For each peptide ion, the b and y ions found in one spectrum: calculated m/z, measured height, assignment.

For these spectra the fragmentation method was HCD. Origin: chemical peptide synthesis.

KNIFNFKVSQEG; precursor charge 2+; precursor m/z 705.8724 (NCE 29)
1282.64 <599> y11
1168.60 <500> y10
1078.60 <200> b9
1055.52 <966> y9
991.57 <766> b8
908.45 <599> y8
892.50 <533> b7
794.40 <433> y7
764.41 <599> b6
668.36 <433> b11²⁺
647.34 <566> y6
539.81 <166> b9²⁺
503.30 <500> b4
420.17 <333> y4
356.23 <999> b3
333.14 <200> y3
243.15 <500> b2
205.08 <266> y2

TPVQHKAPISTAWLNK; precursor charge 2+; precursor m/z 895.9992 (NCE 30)
1530.84 <240> b14
1417.76 <240> b13
1365.76 <360> y12
1231.68 <280> b12
1228.70 <599> y11
1100.61 <999> y10
1029.57 <799> y9
972.56 <120> b9
845.48 <400> y15²⁺
822.95 <160> b15²⁺
819.44 <200> y7
796.95 <280> y14²⁺
765.92 <519> b14²⁺
762.43 <639> b7
747.41 <280> y13²⁺
709.38 <599> b13²⁺
691.39 <639> b6
683.39 <200> y12²⁺
631.36 <120> y5
616.34 <360> b12²⁺
563.29 <360> b5
560.32 <360> y4
426.23 <320> b4
374.24 <400> y3
298.18 <200> b3
261.16 <719> y2
199.11 <80> b2
147.11 <120> y1

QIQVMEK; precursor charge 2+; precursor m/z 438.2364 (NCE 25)
747.41 <120> y6
729.36 <50> b6
634.32 <909> y5
506.26 <889> y4
469.28 <30> b4
407.20 <999> y3
374.21 <20> y6²⁺
370.21 <30> b3
317.67 <160> y5²⁺
276.16 <370> y2
242.15 <170> b2
147.11 <350> y1

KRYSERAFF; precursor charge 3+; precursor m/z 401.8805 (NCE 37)
919.43 <49> y7
756.37 <97> y6
669.34 <73> y5
664.34 <292> b5
540.29 <97> y4
538.27 <195> y8²⁺
519.78 <49> b8²⁺
446.24 <171> b7²⁺
410.72 <804> b6²⁺
332.67 <49> b5²⁺
313.15 <73> y2
285.20 <49> b2
166.09 <999> y1

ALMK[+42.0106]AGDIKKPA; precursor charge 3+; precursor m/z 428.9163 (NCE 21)
799.47 <40> y8
728.43 <10> y7
607.35 <80> y11²⁺
550.81 <999> y10²⁺
485.29 <180> y9²⁺
400.24 <90> y8²⁺
278.69 <100> y5²⁺
187.11 <60> y2
185.13 <170> b2

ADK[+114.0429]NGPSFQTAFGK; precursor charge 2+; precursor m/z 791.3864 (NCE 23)
1435.66 <80> b13
1378.64 <220> b12
1231.57 <230> b11
1160.53 <80> b10
1153.56 <699> y11
1059.49 <160> b9
1039.52 <999> y10
982.50 <649> y9
931.43 <100> b8
798.41 <170> y7
755.87 <200> y13²⁺
698.35 <939> y12²⁺
689.82 <230> b12²⁺
651.35 <220> y6
600.27 <220> b5
543.25 <370> b4
523.29 <290> y5
429.21 <460> b3
422.24 <190> y4
351.20 <420> y3
204.13 <430> y2
147.11 <90> y1

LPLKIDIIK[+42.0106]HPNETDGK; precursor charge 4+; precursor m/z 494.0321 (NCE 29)
1067.51 <40> y9
897.41 <80> y8
881.99 <50> y15²⁺
825.45 <260> y14²⁺
793.52 <60> b7
761.40 <320> y13²⁺
760.35 <280> y7
704.86 <180> y12²⁺
680.43 <60> b6
663.29 <60> y6
647.34 <100> y11²⁺
620.68 <999> y16³⁺
607.39 <10> b10²⁺
590.80 <110> y10²⁺
588.33 <160> y15³⁺
550.63 <150> y14³⁺
549.25 <30> y5
534.26 <120> y9²⁺
452.32 <60> b4
449.21 <50> y8²⁺
431.90 <10> y11³⁺
420.21 <40> y4
380.68 <210> y7²⁺
340.72 <30> b6²⁺
319.16 <10> y3
211.14 <150> b2
204.13 <380> y2
147.11 <60> y1

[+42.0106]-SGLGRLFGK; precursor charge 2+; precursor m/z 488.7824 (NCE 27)
847.51 <90> y8
830.45 <160> b8
790.49 <30> y7
773.43 <220> b7
677.41 <340> y6
626.36 <100> b6
620.39 <20> y5
513.28 <70> b5
464.29 <40> y4
424.26 <999> y8²⁺
395.75 <210> y7²⁺
357.18 <10> b4
351.20 <150> y3
339.21 <70> y6²⁺
300.16 <110> b3
257.14 <10> b5²⁺
204.13 <569> y2
187.07 <20> b2
147.11 <250> y1

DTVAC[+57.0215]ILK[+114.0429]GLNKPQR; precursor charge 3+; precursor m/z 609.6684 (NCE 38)
1280.78 <80> y10
1167.70 <320> y9
1054.61 <420> y8
812.47 <999> y7
805.96 <70> y13²⁺
773.39 <20> b7
756.43 <310> y12²⁺
755.45 <90> y6
720.91 <240> y11²⁺
642.37 <240> y5
640.89 <170> y10²⁺
584.35 <270> y9²⁺
528.33 <230> y4
527.81 <270> y8²⁺
406.74 <60> y7²⁺
400.23 <549> y3
316.15 <110> b3
303.18 <40> y2
217.08 <320> b2
175.12 <160> y1

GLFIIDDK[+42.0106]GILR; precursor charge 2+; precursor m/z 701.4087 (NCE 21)
1231.70 <60> y10
1227.70 <70> b11
1114.61 <90> b10
1084.64 <310> y9
1001.53 <40> b9
971.55 <999> y8
944.51 <80> b8
858.47 <829> y7
774.40 <30> b7
743.44 <140> y6
659.38 <50> b6
628.41 <80> y5
616.36 <460> y10²⁺
544.35 <250> b5
542.82 <160> y9²⁺
486.28 <50> y8²⁺
458.31 <170> y4
431.27 <519> b4
401.29 <40> y3
318.18 <609> b3
288.20 <150> y2
175.12 <120> y1
171.11 <40> b2

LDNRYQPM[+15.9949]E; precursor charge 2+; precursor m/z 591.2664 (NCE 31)
1068.44 <50> y8
953.41 <40> y7
790.38 <999> b6
662.33 <110> b5
517.74 <40> b8²⁺
499.26 <60> b4
444.22 <120> b7²⁺
395.70 <80> b6²⁺
392.15 <869> y3
295.10 <120> y2
229.12 <40> b2
148.06 <40> y1

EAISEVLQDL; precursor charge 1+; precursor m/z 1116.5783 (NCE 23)
985.48 <629> b9
870.46 <420> b8
803.41 <100> y7
742.40 <539> b7
629.31 <999> b6
587.34 <160> y5
530.25 <170> b5
488.27 <120> y4

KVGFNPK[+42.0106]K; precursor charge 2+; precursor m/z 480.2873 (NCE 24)
831.47 <669> y7
813.46 <190> b7
732.40 <999> y6
675.38 <50> y5
643.36 <20> b6
546.30 <60> b5
528.31 <90> y4
432.26 <30> b4
416.24 <20> y7²⁺
414.27 <260> y3
407.23 <10> b7²⁺
317.22 <20> y2
228.17 <130> b2
147.11 <140> y1

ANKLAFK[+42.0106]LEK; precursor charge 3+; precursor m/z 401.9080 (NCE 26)
890.53 <689> y7
815.48 <70> b7
777.45 <869> y6
706.41 <679> y5
645.37 <310> b6
566.84 <539> y9²⁺
559.34 <999> y4
529.31 <50> b9²⁺
509.82 <569> y8²⁺
498.30 <410> b5
427.27 <330> b4
408.24 <20> b7²⁺
389.24 <889> y3
353.71 <270> y5²⁺
314.18 <100> b3
280.18 <110> y4²⁺
276.16 <390> y2
249.66 <10> b5²⁺
195.12 <50> y3²⁺
186.09 <140> b2
147.11 <400> y1